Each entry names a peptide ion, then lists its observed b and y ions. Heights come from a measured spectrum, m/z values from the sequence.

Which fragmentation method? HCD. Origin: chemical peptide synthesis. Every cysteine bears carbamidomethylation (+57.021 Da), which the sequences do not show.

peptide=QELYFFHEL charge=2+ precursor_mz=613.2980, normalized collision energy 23
692.3402:1000 [y5] 855.4036:590 [y6] 545.2719:420 [y4]
968.4876:390 [y7] 258.1085:300 [b2] 398.2034:250 [y3]
371.1925:180 [b3] 428.2054:150 [y6++] 547.7507:110 [b8++]
484.7475:100 [y7++] 534.2559:40 [b4]

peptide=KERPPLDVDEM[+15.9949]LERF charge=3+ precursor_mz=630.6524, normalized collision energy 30
418.7349:1000 [b7++] 564.3140:690 [y4] 836.4625:650 [b7]
525.7825:610 [b9++] 955.4189:520 [y7] 840.3920:480 [y6]
451.2299:460 [y3] 468.2691:420 [b8++] 711.3494:390 [y5]
881.4274:370 [y14++] 590.3038:330 [b10++] 322.1874:290 [y2]
166.0863:260 [y1] 361.2214:190 [b6++] 816.9061:180 [y13++]
663.8215:170 [b11++] 1054.4874:170 [y8] 414.2459:160 [b3]
1050.5579:140 [b9] 784.8849:130 [b13++] 935.5309:130 [b8]
721.4355:120 [b6] 738.8556:120 [y12++] 1169.5143:110 [y9]
356.1783:100 [y5++] 527.7473:70 [y8++] 720.3636:60 [b12++]
304.6794:50 [b5++] 420.6996:50 [y6++] 1179.6005:50 [b10]
258.1448:40 [b2] 478.2131:40 [y7++] 862.9354:40 [b14++]

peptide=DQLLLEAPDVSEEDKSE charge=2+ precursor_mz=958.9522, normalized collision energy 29
357.1768:1000 [b3] 244.0928:810 [b2] 1134.4797:480 [y10]
470.2609:410 [b4] 1205.5168:270 [y11] 1334.5594:160 [y12]
823.3316:130 [y7] 583.3450:120 [b5] 712.3876:90 [b6]
1447.6434:90 [y13] 783.4247:70 [b7] 922.4000:70 [y8]
363.1874:60 [y3] 478.2144:60 [y4] 607.2570:50 [y5]
736.2996:50 [y6] 1037.4269:20 [y9]

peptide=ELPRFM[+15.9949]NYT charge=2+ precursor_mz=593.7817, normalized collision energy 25
904.4346:1000 [b7] 534.2526:680 [b8++] 790.3916:590 [b6]
395.6995:500 [b6++] 643.3562:500 [b5] 452.7209:340 [b7++]
283.1288:200 [y2] 1067.4979:170 [b8] 120.0655:160 [y1]
397.1718:60 [y3] 496.2878:60 [b4] 322.1818:30 [b5++]
944.4294:30 [y7] 243.1339:10 [b2]

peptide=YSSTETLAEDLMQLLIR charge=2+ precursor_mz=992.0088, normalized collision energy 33
1201.6609:1000 [y10] 1130.6238:570 [y9] 1001.5812:390 [y8]
1314.7450:390 [y11] 1415.7926:390 [y12] 886.5543:370 [y7]
175.1190:250 [y1] 773.4702:220 [y6] 401.2871:190 [y3]
251.1026:170 [b2] 288.2030:160 [y2] 514.3712:140 [y4]
1544.8352:140 [y13] 642.4297:130 [y5] 1645.8829:50 [y14]
782.3567:30 [b7] 439.1823:20 [b4] 568.2249:20 [b5]
669.2726:20 [b6] 1732.9149:20 [y15] 338.1347:10 [b3]
853.3938:10 [b8]

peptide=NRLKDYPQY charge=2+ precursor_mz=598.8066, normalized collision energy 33
627.3573:1000 [b5] 790.4206:700 [b6] 407.1925:410 [y3]
508.2696:180 [b8++] 444.2403:170 [b7++] 512.3303:150 [b4]
395.7140:110 [b6++] 271.1513:90 [b2] 570.2559:80 [y4]
182.0812:70 [y1] 310.1397:60 [y2] 384.2354:60 [b3]
1015.5320:50 [b8] 887.4734:30 [b7] 314.1823:10 [b5++]
813.3777:10 [y6] 926.4618:10 [y7]

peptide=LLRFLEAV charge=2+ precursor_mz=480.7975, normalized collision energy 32
843.5087:1000 [b7] 118.0863:720 [y1] 772.4716:670 [b6]
189.1234:190 [y2] 643.4290:140 [b5] 383.2765:80 [b3]
734.4196:70 [y6] 530.3449:60 [b4] 847.5036:30 [y7]
227.1754:20 [b2] 386.7394:20 [b6++]

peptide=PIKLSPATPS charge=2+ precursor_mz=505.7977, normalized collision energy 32
203.1026:1000 [y2] 808.4927:160 [b8] 539.3552:80 [b5]
304.1503:50 [y3] 339.2391:50 [b3] 211.1441:40 [b2]
452.3231:40 [b4] 707.4450:40 [b7] 800.4512:20 [y8]
404.7500:10 [b8++] 453.2764:10 [b9++] 472.2402:10 [y5]

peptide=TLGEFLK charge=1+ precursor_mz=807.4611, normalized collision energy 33
407.2653:1000 [y3] 593.3293:940 [y5] 401.2031:890 [b4]
548.2715:510 [b5] 260.1969:500 [y2] 215.1390:480 [b2]
147.1128:400 [y1] 272.1605:330 [b3] 536.3079:200 [y4]
706.4134:160 [y6] 661.3555:150 [b6]

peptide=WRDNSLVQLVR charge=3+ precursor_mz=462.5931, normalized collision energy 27
515.3300:1000 [y4] 614.3984:650 [y5] 772.3737:550 [b6]
659.2896:480 [b5] 387.2714:320 [y3] 274.1874:110 [y2]
871.4421:110 [b7] 175.1190:100 [y1] 307.7029:80 [y5++]
330.1484:70 [b5++] 572.2576:50 [b4] 386.6905:40 [b6++]
258.1686:30 [y4++] 727.4825:30 [y6] 999.5007:30 [b8]
458.2146:20 [b3] 436.2247:10 [b7++]

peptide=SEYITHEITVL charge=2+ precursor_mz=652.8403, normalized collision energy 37
860.3785:1000 [b7] 217.0819:750 [b2] 132.1019:480 [y1]
380.1452:330 [b3] 973.4625:310 [b8] 731.3359:270 [b6]
231.1703:260 [y2] 1074.5103:200 [b9] 594.2770:90 [b5]
493.2293:80 [b4] 430.6929:40 [b7++]

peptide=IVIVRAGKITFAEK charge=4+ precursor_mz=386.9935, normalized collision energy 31
610.3615:1000 [y11++] 595.3086:720 [y5] 666.9036:560 [y12++]
444.9381:490 [y12+++] 347.1925:370 [y3] 494.2609:370 [y4]
147.1128:340 [y1] 213.1598:280 [b2] 477.9609:240 [y13+++]
276.1554:200 [y2] 708.3926:130 [y6] 419.2871:110 [b8++]
560.8273:90 [y10++] 407.2434:50 [y11+++] 298.1579:30 [y5++]
354.7000:20 [y6++] 837.5669:20 [b8] 964.5462:20 [y9]
247.6341:10 [y4++] 418.7475:10 [y7++]